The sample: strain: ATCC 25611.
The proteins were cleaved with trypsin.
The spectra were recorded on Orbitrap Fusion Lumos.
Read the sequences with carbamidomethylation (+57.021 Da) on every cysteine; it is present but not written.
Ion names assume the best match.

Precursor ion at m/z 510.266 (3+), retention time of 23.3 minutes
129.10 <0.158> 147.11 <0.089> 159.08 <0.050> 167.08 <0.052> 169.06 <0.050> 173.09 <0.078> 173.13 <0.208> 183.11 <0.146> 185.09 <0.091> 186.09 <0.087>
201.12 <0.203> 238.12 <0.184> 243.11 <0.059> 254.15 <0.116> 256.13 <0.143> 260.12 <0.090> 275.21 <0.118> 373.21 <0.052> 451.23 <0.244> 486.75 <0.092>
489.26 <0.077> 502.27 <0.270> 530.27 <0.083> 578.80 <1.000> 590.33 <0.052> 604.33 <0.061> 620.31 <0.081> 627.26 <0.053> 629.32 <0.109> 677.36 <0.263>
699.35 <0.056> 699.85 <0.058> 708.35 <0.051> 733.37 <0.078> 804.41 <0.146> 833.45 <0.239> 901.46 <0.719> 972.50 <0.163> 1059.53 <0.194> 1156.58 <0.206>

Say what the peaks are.
147.11 y1 +K | 275.21 y2 +K | 604.33 y5 +EAE | 733.37 y6 +E | 804.41 y7 +A | 901.46 y8 +P | 451.23 y8++ | 972.50 y9 +A | 486.75 y9++ | 1059.53 y10 +S | 530.27 y10++ | 1156.58 y11 +P | 578.80 y11++ | 629.32 y12++ +T | 708.35 y14++ +SA | 201.12 b2 +LS | 373.21 b4 +AT | 129.10 y1-H2O | 620.31 y12-H2O++ | 699.35 y14-H2O++ | 183.11 b2-H2O | 254.15 b3-H2O | 173.13 a2 | 159.08 internal SA | 167.08 internal PS-H2O | 173.09 internal AT | 185.09 internal PS | 238.12 internal PSA-H2O | 256.13 internal PSA | 260.12 internal SAT | 627.26 internal PAEEAE | 699.85 y14-H2O++ iso1

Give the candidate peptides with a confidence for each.
* LSATPSAPAEEAEKK [0.99]
Another precursor seems to contribute: GQGVSSSQIR (2+, m/z 509.77): 186.09 b2 | 243.11 b3 | 590.33 y5 | 677.36 y6 | 833.45 y8